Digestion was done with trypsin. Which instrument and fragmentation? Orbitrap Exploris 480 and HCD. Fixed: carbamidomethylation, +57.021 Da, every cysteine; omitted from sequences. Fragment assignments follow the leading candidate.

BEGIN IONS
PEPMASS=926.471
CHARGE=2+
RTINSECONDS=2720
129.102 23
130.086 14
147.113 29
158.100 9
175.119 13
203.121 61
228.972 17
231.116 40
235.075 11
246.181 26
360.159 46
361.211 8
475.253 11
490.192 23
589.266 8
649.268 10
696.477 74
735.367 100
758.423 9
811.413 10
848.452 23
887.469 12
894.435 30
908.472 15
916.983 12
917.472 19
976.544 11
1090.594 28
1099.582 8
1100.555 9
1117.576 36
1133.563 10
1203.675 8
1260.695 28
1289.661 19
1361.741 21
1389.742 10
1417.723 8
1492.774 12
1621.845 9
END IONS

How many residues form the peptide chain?
Residues: 16.

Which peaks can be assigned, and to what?
- 147.113: y1
- 246.181: y2
- 361.211: y3
- 475.253: y4
- 735.367: y6
- 848.452: y7
- 976.544: y8
- 1090.594: y9
- 1203.675: y10
- 1260.695: y11
- 1361.741: y12
- 1492.774: y13
- 811.413: y14^2
- 231.116: b2
- 360.159: b3
- 649.268: b6
- 1117.576: b10
- 129.102: y1-18
- 130.086: y1-17
- 1100.555: b10-17
- 203.121: a2
- 917.472: p-18^2
- 490.192: int PYND
- 589.266: int PYNDV

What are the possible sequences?
MVEMTGINKLPYNDVK, probability 0.99

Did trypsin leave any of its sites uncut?
Cleavage was missed after K9, for a total of 1.